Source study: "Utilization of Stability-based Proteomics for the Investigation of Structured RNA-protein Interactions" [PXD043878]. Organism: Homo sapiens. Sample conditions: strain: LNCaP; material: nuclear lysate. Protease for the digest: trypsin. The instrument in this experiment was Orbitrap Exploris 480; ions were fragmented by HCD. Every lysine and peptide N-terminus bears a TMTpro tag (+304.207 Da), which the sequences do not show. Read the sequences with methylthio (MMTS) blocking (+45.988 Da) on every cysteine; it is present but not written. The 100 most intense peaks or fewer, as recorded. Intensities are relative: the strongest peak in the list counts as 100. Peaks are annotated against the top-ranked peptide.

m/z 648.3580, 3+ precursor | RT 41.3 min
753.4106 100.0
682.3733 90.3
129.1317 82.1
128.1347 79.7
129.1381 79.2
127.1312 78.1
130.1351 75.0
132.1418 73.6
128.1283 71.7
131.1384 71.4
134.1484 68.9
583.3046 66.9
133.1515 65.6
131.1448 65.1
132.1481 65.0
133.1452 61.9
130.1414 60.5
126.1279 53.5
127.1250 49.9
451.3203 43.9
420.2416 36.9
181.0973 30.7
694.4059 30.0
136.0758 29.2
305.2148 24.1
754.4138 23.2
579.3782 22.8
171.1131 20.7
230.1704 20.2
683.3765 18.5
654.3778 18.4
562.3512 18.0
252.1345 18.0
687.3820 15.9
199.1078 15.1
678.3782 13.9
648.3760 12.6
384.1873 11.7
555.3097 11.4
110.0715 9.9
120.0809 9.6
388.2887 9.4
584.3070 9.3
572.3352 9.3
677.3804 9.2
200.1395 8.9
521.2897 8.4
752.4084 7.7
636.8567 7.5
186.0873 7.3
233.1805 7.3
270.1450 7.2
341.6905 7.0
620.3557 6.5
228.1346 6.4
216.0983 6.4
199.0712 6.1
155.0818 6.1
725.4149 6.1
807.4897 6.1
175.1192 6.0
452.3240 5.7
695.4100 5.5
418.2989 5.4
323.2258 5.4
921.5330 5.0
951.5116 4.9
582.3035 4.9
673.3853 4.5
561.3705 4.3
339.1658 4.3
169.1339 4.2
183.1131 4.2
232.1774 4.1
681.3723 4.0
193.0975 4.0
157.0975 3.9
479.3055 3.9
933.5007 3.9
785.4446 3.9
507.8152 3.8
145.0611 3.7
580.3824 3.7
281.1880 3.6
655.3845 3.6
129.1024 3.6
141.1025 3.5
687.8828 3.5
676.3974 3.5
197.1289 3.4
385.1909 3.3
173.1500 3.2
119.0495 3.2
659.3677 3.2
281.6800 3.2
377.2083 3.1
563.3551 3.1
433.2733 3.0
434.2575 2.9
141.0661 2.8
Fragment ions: 451.3203: y1+ +K; 579.3782: y2+ +Q; 694.4059: y3+ +D; 807.4897: y4+ +L; 921.5330: y5+ +N; 420.2416: b1+ +D; 583.3046: b2+ +Y; 682.3733: b3+ +V; 753.4106: b4+ +A; 951.5116: b6+ +PT; 561.3705: y2-H2O+; 562.3512: y2-NH3+; 281.6800: y2-NH3++; 676.3974: y3-H2O+; 677.3804: y3-NH3+; 933.5007: b6-H2O+; 555.3097: a2+; 654.3778: a3+; 725.4149: a4+; 171.1131: internal-VA; 181.0973: internal-PT-H2O; 186.0873: internal-AN; 199.1078: internal-PT; 200.1395: internal-NL-CO; 228.1346: internal-NL; 252.1345: internal-APT-H2O; 270.1450: internal-APT; 384.1873: internal-PTAN; 136.0758: imm Y; 305.2148: whole tag; 126.1279: reporter ion; 127.1250: reporter ion; 127.1312: reporter ion; 128.1283: reporter ion; 128.1347: reporter ion; 129.1317: reporter ion; 129.1381: reporter ion; 130.1351: reporter ion; 130.1414: reporter ion; 131.1384: reporter ion; 131.1448: reporter ion; 132.1418: reporter ion; 132.1481: reporter ion; 133.1452: reporter ion; 133.1515: reporter ion; 134.1484: reporter ion; 385.1909: internal-PTAN isotope; 452.3240: y1+ isotope; 563.3551: y2-NH3+ isotope; 580.3824: y2+ isotope; 584.3070: b2+ isotope; 655.3845: a3+ isotope; 683.3765: b3+ isotope; 695.4100: y3+ isotope; 754.4138: b4+ isotope
Call: DYVAPTANLDQK
Match probability: 0.99
Runners-up: none found
Modified residues: only the fixed ones; Monoisotopic mass: 1942.0657 Da; Explained intensity: 87%; Source protein: Staphylococcal nuclease domain-containing protein 1 (SND1, Q7KZF4); Position in protein: 328-339; Measured neutral mass: 1942.052 Da; Order not shown by the fragments: P5-T6